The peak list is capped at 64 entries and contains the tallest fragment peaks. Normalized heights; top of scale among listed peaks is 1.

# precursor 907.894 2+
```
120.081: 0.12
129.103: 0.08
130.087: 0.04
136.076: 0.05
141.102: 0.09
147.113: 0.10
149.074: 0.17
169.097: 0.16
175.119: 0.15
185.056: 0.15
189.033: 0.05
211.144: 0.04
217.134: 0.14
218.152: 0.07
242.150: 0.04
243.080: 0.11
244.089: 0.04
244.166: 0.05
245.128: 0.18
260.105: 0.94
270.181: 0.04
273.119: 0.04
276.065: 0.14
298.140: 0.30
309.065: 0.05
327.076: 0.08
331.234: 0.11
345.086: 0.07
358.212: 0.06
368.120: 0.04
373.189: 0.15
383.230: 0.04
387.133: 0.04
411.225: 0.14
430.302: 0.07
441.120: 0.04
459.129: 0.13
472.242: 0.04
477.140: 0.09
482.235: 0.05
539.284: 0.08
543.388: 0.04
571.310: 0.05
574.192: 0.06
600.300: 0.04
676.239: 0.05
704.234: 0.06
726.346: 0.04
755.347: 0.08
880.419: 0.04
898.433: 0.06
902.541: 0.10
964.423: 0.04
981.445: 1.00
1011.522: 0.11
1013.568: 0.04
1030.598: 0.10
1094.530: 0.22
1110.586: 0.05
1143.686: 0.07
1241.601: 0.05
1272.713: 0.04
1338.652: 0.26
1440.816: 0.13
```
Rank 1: (fo)-C(cam)SSNPFLPEC(cam)LGSYR 90%
Modified residues: formylation on the N-terminus, carbamidomethylation on C1 and carbamidomethylation on C10 | Molecular formula: C77H115N21O26S2 | Cleavages seen: 9 of 14 | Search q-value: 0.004
Peak labels: 120.081 imm. F | 136.076 imm. Y | 175.119 y1 | 189.033 b1 | 276.065 b2 | 345.086 b3-H2O | 358.212 internal PFL | 387.133 internal PEC(cam) | 459.129 b4-H2O | 477.140 b4 | 482.235 y4 | 574.192 b5 | 704.234 b6-NH3 | 755.347 y6 | 964.423 y8-NH3 | 981.445 y8 | 1094.530 y9 | 1241.601 y10 | 1338.652 y11

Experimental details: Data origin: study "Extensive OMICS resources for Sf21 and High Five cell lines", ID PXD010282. Organisms in this study: Spodoptera frugiperda and Trichoplusia ni. Sample conditions: strain: Sf21; material: cells; extract: tryptic peptides, high pH reversed-phase prefractionated; method: MaxQuant Andromeda peak list, HCD FTMS. Digest: trypsin. The peak lists were processed by MaxQuant, which moves fragments of known charge to their 1+ m/z.